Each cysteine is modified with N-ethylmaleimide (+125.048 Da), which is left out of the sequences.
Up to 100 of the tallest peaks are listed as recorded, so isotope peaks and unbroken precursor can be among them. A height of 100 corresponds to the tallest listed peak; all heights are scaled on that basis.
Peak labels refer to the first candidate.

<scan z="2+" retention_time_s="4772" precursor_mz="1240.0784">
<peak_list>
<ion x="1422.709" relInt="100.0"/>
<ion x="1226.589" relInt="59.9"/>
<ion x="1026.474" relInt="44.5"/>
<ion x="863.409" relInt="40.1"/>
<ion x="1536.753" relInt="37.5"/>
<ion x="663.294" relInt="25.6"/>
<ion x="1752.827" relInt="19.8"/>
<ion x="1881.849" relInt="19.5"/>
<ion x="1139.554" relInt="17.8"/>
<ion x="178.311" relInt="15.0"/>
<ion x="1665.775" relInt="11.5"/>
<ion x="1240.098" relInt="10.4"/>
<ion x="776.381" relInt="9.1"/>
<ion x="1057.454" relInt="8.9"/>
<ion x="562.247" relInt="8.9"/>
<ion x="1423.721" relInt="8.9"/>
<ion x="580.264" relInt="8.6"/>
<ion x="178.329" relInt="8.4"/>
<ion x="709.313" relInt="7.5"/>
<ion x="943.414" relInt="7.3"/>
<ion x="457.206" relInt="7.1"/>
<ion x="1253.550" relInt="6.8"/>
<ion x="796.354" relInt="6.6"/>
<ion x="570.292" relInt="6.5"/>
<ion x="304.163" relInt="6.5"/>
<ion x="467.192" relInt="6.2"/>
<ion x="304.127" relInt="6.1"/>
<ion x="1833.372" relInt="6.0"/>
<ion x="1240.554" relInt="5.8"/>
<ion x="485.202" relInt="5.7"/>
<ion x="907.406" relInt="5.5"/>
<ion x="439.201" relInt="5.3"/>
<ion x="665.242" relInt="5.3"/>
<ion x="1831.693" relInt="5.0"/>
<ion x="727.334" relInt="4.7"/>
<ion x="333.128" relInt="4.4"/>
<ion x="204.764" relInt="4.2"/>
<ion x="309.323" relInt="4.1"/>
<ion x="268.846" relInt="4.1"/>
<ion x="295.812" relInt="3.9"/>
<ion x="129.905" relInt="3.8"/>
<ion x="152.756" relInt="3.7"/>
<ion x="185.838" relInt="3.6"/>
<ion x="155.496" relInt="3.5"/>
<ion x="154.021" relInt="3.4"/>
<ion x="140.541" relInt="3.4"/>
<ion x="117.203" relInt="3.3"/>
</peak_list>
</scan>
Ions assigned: 304.163: y2; 562.247: y4; 663.294: y5; 776.381: y6; 863.409: y7; 1026.474: y8; 1139.554: y9; 1226.589: y10; 1422.709: y12; 1536.753: y13; 1665.775: y14; 1752.827: y15; 1881.849: y16; 485.202: b4; 727.334: b6; 943.414: b8; 1057.454: b9; 1253.550: b11; 304.127: b3-H2O; 467.192: b4-H2O; 709.313: b6-H2O; 796.354: b7-H2O; 457.206: a4; 1423.721: y12 iso1
Proposed peptide: FSSYIESENPVSLYSLTEEER
Confidence: 99%
Elemental formula: C109H163N25O41
Mass error: -0.6 ppm
Intensity explained: 79%
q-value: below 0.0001

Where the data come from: Organisms in this study: Yarrowia lipolytica and Rhodotorula toruloides. Experimental condition: strain: IFO0880; material: cells; method: label-free data-dependent acquisition, Orbitrap Fusion Lumos. Proteolysis was carried out with trypsin. Fragmentation technique: HCD.